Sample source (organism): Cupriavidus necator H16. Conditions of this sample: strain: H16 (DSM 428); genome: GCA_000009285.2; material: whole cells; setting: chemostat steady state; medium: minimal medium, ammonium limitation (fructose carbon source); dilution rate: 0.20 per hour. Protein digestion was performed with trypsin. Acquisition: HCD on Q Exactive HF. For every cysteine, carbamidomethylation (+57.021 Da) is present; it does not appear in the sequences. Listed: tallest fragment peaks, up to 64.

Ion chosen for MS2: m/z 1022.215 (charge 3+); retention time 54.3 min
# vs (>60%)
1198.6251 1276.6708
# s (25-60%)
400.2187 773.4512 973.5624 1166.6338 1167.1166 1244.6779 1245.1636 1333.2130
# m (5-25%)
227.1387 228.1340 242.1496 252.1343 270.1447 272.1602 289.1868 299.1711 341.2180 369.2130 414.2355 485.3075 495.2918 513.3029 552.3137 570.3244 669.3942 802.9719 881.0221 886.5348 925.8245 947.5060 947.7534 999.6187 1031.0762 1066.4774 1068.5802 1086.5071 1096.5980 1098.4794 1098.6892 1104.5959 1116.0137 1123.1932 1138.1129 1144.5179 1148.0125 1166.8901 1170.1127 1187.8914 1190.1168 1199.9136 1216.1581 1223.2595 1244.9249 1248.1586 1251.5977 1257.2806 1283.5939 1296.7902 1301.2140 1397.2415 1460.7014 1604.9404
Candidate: TAVQLGVGMM[+15.9949]N[+0.9840]GQRPPNPTVLLPSTLVTR
Match confidence: moderate, 70%
Alternative assignments: TAVQLGVGM[+15.9949]MN[+0.9840]GQRPPNPTVLLPSTLVTR [very low, 25%]
Fragment ions, assuming the first:
mz,ion
228.1340,internal VQ
242.1496,internal QL
272.1602,b3+
299.1711,internal AVQ
341.2180,internal VQL
400.2187,b4+
485.3075,a5+
495.2918,b5-H2O+
513.3029,b5+
552.3137,b6-H2O+
570.3244,b6+
669.3942,b7+
773.4512,y7+
802.9719,y15++
881.0221,y16++
886.5348,y8+
973.5624,y18++
999.6187,y9+
1031.0762,y19++
1098.6892,y10+
1104.5959,y20++
1138.1129,y21-CH4SO++
1170.1127,y21++
1190.1168,y22-NH3++
1198.6251,y22++
1216.1581,y23-CH4SO++
1244.6779,y24-CH4SO++
1248.1586,y23++
1276.6708,y24++
1296.7902,y12+
1301.2140,y25-CH4SO++
1333.2130,y25++
1397.2415,y26++
1460.7014,b14+
1604.9404,y15+